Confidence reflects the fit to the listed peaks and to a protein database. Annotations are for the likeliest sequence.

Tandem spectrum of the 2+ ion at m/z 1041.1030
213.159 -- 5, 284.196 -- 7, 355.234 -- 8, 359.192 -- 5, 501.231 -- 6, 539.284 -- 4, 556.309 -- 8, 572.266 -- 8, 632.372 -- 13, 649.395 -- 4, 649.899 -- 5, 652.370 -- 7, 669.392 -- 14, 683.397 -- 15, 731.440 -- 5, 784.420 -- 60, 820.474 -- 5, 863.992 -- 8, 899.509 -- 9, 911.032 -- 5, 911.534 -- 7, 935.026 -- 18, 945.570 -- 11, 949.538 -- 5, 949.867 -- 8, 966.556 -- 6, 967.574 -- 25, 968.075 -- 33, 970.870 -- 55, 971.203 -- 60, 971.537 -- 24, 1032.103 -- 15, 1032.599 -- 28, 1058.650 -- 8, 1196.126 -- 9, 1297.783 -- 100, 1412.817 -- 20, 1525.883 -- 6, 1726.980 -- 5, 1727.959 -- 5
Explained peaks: 632.372 y5, 731.440 y6 +V, 945.570 y8 +TL, 1058.650 y9 +L, 1297.783 y12 +PAA, 649.395 y12(2+), 1412.817 y13 +D, 1525.883 y14 +L, 820.474 y15(2+) +N, 1726.980 y16 +S, 863.992 y16(2+), 899.509 y17(2+) +A, 935.026 y18(2+) +A, 213.159 b2 +VL, 284.196 b3 +A, 355.234 b4 +A, 556.309 b6 +SN, 669.392 b7 +L, 784.420 b8 +D, 911.032 b18(2+), 967.574 b19(2+) +L, 539.284 b6-NH3, 652.370 b7-NH3, 1032.103 prec-H2O(2+), 649.899 y12(2+) M+1, 911.534 b18(2+) M+1, 968.075 b19(2+) M+1, 1032.599 prec-H2O(2+) M+1
Candidate peptides:
1. VLAASNLDPAALTLVSRKLE (confidence 99%)
Molecular formula: C92H161N25O29; Intensity explained: 68%

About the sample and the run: The sample: run type: standard. Note that fragmentation was by HCD. The peptides are synthetic standards.